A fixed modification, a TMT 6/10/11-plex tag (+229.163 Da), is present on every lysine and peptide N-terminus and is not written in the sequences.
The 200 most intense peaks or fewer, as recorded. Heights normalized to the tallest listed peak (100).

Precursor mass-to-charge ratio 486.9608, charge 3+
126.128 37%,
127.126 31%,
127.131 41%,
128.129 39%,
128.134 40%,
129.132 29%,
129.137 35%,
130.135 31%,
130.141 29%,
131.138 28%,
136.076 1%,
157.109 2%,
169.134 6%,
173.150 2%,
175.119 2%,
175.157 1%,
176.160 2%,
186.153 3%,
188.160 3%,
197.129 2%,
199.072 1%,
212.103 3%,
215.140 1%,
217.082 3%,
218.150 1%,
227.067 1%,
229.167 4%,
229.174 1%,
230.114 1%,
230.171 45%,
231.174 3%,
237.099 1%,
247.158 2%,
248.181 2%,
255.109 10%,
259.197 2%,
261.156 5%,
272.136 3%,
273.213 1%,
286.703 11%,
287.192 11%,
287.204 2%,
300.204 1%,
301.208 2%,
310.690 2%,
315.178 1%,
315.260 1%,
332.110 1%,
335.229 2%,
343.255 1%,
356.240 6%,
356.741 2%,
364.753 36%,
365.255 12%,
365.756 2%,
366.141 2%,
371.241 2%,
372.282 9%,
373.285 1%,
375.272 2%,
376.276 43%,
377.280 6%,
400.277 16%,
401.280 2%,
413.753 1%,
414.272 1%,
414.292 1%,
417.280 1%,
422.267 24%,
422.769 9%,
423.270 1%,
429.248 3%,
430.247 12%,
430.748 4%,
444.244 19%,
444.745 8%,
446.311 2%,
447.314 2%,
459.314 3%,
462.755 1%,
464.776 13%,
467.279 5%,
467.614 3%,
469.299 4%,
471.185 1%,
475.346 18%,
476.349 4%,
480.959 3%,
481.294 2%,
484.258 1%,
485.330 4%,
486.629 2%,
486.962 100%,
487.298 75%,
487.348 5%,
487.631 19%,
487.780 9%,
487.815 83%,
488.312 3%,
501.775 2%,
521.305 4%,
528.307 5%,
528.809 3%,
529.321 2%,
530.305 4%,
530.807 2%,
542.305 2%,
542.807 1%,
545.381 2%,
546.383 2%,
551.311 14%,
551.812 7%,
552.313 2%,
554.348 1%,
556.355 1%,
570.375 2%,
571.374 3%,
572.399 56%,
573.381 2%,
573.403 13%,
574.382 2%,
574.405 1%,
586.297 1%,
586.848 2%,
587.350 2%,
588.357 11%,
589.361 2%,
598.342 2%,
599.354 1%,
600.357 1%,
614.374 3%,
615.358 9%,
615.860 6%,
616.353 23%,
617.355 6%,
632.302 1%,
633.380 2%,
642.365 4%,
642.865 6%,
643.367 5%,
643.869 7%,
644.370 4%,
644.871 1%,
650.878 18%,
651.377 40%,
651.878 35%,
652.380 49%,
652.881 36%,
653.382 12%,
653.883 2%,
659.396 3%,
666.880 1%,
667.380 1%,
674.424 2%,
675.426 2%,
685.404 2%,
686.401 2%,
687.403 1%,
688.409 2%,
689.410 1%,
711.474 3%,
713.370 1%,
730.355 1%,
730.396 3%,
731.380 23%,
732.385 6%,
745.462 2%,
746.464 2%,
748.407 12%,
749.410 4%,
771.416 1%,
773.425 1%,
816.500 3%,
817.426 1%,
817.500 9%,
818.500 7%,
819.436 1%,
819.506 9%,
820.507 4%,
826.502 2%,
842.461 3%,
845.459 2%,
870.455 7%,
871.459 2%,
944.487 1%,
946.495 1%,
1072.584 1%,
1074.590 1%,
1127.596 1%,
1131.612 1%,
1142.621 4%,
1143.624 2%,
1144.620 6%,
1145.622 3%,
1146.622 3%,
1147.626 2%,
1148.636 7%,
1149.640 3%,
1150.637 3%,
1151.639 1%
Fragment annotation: 376.276 y1 +K; 475.346 y2 +V; 572.399 y3 +P; 286.703 y3++; 364.753 y4++ +R; 422.267 y5++ +D; 530.305 y7++ +SE; 586.848 y8++ +I; 287.192 b1 +G; 400.277 b2 +I; 616.353 b4 +SE; 731.380 b5 +D; 444.244 b6++ +R; 542.305 b8++ +PV; 711.474 y4-NH3; 356.240 y4-NH3++; 826.502 y5-NH3; 413.753 y5-NH3++; 521.305 y7-H2O++; 469.299 b3-H2O; 598.342 b4-H2O; 713.370 b5-H2O; 870.455 b6-NH3; 484.258 b7-NH3++; 259.197 a1; 372.282 a2; 459.314 a3; 588.357 a4; 480.959 parent-H2O+++; 486.962 parent+++; 169.134 internal PV-CO; 197.129 internal PV; 199.072 internal SE-H2O; 217.082 internal SE; 272.136 internal DR; 332.110 internal SED; 230.171 whole tag; 126.128 reporter ion; 127.126 reporter ion; 127.131 reporter ion; 128.129 reporter ion; 128.134 reporter ion; 129.132 reporter ion; 129.137 reporter ion; 130.135 reporter ion; 130.141 reporter ion; 131.138 reporter ion; 231.174 whole tag iso1; 287.204 y3++ iso1; 356.741 y4-NH3++ iso1; 365.255 y4++ iso1; 365.756 y4++ iso2; 373.285 a2 iso1; 377.280 y1 iso1; 401.280 b2 iso1; 422.769 y5++ iso1; 423.270 y5++ iso2; 444.745 b6++ iso1; 476.349 y2 iso1; 481.294 parent-H2O+++ iso1; 487.298 parent+++ iso1; 487.631 parent+++ iso2; 530.807 y7++ iso1; 542.807 b8++ iso1; 573.403 y3 iso1; 574.405 y3 iso2; 587.350 y8++ iso1; 589.361 a4 iso1; 617.355 b4 iso1; 732.385 b5 iso1; 871.459 b6-NH3 iso1
Leading candidate: GISEDRPVK
How sure: 0.99
PTMs: only the fixed ones
Precursor mass error: -0.1 ppm
Bonds covered: 7 of 8
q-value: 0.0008
From protein: Protein purity of essence (poe, Q9VLT5)
Organism: Drosophila melanogaster
Measured neutral mass: 1457.861 Da
Stretches of unproven order: S3-E4

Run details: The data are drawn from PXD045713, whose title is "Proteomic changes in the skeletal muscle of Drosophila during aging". The sample derives from Drosophila melanogaster. The sample: run type: fraction series; strain: w1118; material: thorax (skeletal muscle), male; mixed conditions: age 1 week and 8 weeks; fraction: 13. The peptides result from digestion with trypsin. These are HCD spectra acquired on Orbitrap Fusion.